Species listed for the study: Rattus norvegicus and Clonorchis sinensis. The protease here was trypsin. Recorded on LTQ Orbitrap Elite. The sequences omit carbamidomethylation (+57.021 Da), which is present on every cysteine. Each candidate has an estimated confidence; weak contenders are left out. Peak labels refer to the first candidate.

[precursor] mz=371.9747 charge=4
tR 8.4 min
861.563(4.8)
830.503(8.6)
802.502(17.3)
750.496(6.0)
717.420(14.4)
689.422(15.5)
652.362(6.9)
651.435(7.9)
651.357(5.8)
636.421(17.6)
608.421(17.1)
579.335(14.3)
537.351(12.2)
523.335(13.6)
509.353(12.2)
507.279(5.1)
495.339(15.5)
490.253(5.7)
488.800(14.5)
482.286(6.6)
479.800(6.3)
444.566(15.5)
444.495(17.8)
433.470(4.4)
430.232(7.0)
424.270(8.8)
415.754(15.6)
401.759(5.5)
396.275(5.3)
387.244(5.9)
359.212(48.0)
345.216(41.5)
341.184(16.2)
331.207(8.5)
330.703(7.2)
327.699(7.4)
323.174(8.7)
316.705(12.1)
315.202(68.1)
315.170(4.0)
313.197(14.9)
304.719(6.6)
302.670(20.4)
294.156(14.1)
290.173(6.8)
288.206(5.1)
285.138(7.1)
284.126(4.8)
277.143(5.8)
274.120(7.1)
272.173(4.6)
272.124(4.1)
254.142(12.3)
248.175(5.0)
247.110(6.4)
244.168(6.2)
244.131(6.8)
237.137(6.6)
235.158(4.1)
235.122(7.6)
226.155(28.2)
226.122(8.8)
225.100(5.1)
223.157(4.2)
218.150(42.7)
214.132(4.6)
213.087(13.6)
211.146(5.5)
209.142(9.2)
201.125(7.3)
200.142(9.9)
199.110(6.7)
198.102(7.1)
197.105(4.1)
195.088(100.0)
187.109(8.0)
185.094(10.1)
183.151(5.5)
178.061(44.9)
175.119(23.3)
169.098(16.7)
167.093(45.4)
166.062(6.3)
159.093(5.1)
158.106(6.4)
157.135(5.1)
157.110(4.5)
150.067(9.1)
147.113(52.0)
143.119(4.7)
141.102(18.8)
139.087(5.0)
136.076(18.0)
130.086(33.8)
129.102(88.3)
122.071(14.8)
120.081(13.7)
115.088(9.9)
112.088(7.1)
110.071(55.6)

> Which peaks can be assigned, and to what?
147.11 -> y1, 218.15 -> y2, 315.20 -> y3, 158.11 -> y3++, 430.23 -> y4, 195.09 -> b2, 294.16 -> b3, 507.28 -> b5, 254.14 -> b5++, 302.67 -> b6++, 717.42 -> b7, 359.21 -> b7++, 830.50 -> b8, 415.75 -> b8++, 129.10 -> y1-H2O, 130.09 -> y1-NH3, 200.14 -> y2-H2O, 201.13 -> y2-NH3, 490.25 -> b5-NH3, 167.09 -> a2, 689.42 -> a7, 802.50 -> a8, 284.13 -> internal DPA, 313.20 -> internal VGR, 341.18 -> internal PKD, 424.27 -> internal GRPL, 110.07 -> immonium H, 112.09 -> immonium R-NH3

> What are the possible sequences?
{"GHVGRPLLPKDPAK": "secure, 99%"}

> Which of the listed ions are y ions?
y1, y2, y3 and y4.

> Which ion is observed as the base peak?
m/z 195.088: b2, the first 2 residues (GH), charge 1+.

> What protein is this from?
maleylacetoacetate isomerase (CSKR_111419, A0A8T1LXU6, Clonorchis sinensis), residues 82 to 95 (shared; other genes: 1).

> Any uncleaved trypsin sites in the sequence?
Missed after K10; count 1.